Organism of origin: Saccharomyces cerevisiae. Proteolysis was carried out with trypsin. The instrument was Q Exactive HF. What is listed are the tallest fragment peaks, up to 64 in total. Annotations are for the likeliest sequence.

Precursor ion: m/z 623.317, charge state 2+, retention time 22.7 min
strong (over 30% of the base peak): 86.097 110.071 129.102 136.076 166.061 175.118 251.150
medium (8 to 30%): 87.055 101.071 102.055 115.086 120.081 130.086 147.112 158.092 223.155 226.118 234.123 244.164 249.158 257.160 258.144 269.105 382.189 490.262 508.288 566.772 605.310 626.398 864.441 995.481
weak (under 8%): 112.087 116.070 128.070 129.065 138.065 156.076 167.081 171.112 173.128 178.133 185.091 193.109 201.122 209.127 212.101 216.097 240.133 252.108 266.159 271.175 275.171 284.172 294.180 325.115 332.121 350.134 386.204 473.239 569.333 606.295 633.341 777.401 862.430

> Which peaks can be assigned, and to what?
86.097,imm L/I
101.071,imm Q
110.071,imm H
129.102,y1-H2O
130.086,y1-NH3
147.112,y1
173.128,internal-SL-CO
201.122,internal-SL
216.097,internal-SQ
223.155,a2
251.150,b2
257.160,y2-H2O
258.144,y2-NH3
269.105,internal-HM
275.171,y2
382.189,b3
386.204,y3-NH3
473.239,y4-NH3
490.262,y4
566.772,y10++
777.401,y7
864.441,y8
995.481,y9

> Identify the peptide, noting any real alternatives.
1. LHMSSSLSQQK: 99%

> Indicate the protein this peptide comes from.
RHO1 GDP-GTP exchange protein 2 (ROM2, P51862), residues 561 to 571.